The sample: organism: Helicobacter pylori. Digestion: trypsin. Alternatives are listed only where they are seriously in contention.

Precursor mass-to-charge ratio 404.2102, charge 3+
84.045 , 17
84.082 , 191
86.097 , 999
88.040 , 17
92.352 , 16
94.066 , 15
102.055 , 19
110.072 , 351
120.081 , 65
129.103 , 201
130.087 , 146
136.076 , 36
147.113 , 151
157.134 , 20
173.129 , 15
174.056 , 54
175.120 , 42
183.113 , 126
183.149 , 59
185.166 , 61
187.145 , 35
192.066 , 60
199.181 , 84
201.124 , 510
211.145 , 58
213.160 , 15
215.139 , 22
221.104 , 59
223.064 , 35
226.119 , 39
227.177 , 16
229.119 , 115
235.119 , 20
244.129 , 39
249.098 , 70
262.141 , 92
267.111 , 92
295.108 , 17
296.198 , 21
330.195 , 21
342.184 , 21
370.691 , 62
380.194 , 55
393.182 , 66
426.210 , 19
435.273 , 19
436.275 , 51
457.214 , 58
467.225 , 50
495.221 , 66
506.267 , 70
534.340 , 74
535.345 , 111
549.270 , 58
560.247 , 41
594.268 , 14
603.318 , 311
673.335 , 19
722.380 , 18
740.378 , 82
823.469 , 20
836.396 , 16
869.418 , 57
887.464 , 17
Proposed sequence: LDIEHPLMDK, 99%
Molecular formula: C53H87N13O17S; Error: +2.0 ppm; Backbone bonds with an ion: 9 of 9; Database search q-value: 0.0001; Order taken from the database: none
Ions assigned: 147.113 -> y1, 262.141 -> y2, 393.182 -> y3, 506.267 -> y4, 603.318 -> y5, 740.378 -> y6, 370.691 -> y6++, 869.418 -> y7, 549.270 -> y9++, 229.119 -> b2, 129.103 -> y1-H2O, 130.087 -> y1-NH3, 244.129 -> y2-H2O, 426.210 -> y7-H2O++, 201.124 -> a2, 183.149 -> int(PL-CO), 211.145 -> int(PL), 235.119 -> int(HP), 249.098 -> int(EH-H2O), 267.111 -> int(EH), 342.184 -> int(PLM), 380.194 -> int(IEH), 457.214 -> int(PLMD), 495.221 -> int(DIEH), 84.045 -> imm E-H2O, 84.082 -> imm K-NH3, 86.097 -> imm L/I, 88.040 -> imm D, 102.055 -> imm E, 110.072 -> imm H